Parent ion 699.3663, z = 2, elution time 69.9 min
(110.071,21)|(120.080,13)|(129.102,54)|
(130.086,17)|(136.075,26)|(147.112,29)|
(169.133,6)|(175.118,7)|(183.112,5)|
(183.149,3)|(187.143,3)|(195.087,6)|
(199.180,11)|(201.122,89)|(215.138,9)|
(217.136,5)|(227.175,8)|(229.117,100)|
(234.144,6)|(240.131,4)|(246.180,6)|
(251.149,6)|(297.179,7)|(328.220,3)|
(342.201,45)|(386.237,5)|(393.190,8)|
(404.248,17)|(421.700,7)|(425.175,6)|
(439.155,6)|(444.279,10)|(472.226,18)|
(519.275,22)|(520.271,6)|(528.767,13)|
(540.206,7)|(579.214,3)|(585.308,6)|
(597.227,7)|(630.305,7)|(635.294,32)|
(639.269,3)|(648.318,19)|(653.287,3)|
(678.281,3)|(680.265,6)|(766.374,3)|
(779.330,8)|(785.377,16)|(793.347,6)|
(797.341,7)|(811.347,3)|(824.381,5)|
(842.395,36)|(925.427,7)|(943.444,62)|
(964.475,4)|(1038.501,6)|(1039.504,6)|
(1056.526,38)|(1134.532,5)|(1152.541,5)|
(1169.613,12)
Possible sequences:
1. DLLLTGHEDGTVK	99%
Molecular formula: C60H100N16O22
Precursor error: -1.3 ppm
Matched intensity: 78%
Residues whose order the peaks leave open: D1-L2, G10-T11
Peaks accounted for:
(110.071,21) "imm(H)"|(120.080,13) "unknown"|(129.102,54) "y1-H2O+"|
(130.086,17) "y1-NH3+"|(136.075,26) "unknown"|(147.112,29) "y1+"|
(169.133,6) "unknown"|(175.118,7) "unknown"|(183.112,5) "unknown"|
(183.149,3) "unknown"|(187.143,3) "LT-CO internal"|(195.087,6) "GH internal"|
(199.180,11) "LL-CO internal"|(201.122,89) "a2+"|(215.138,9) "LT internal"|
(217.136,5) "unknown"|(227.175,8) "LL internal"|(229.117,100) "b2+"|
(234.144,6) "unknown"|(240.131,4) "unknown"|(246.180,6) "y2+"|
(251.149,6) "unknown"|(297.179,7) "unknown"|(328.220,3) "LLT internal"|
(342.201,45) "b3+"|(386.237,5) "y4-H2O+"|(393.190,8) "y7++"|
(404.248,17) "y4+"|(421.700,7) "y8++"|(425.175,6) "TGHE internal"|
(439.155,6) "GHED internal"|(444.279,10) "unknown"|(472.226,18) "y9++"|
(519.275,22) "y5+"|(520.271,6) "unknown"|(528.767,13) "y10++"|
(540.206,7) "unknown"|(579.214,3) "unknown"|(585.308,6) "y11++"|
(597.227,7) "unknown"|(630.305,7) "y6-H2O+"|(635.294,32) "unknown"|
(639.269,3) "unknown"|(648.318,19) "y6+"|(653.287,3) "unknown"|
(678.281,3) "unknown"|(680.265,6) "unknown"|(766.374,3) "unknown"|
(779.330,8) "unknown"|(785.377,16) "y7+"|(793.347,6) "unknown"|
(797.341,7) "unknown"|(811.347,3) "unknown"|(824.381,5) "y8-H2O+"|
(842.395,36) "y8+"|(925.427,7) "y9-H2O+"|(943.444,62) "y9+"|
(964.475,4) "unknown"|(1038.501,6) "unknown"|(1039.504,6) "y10-NH3+"|
(1056.526,38) "y10+"|(1134.532,5) "b11-H2O+"|(1152.541,5) "b11+"|
(1169.613,12) "y11+"

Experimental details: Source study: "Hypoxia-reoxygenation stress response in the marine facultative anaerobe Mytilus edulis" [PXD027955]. Organism: Mytilus edulis. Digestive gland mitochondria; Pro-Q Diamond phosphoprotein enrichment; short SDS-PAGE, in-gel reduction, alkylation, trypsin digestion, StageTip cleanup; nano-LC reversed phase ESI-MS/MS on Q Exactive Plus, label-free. Recorded for this sample: material: digestive gland mitochondria; extract: phosphoprotein enrichment; treatment: hypoxia-reoxygenation (10 min anoxia, 15 min reoxygenation). Cleavage enzyme: trypsin.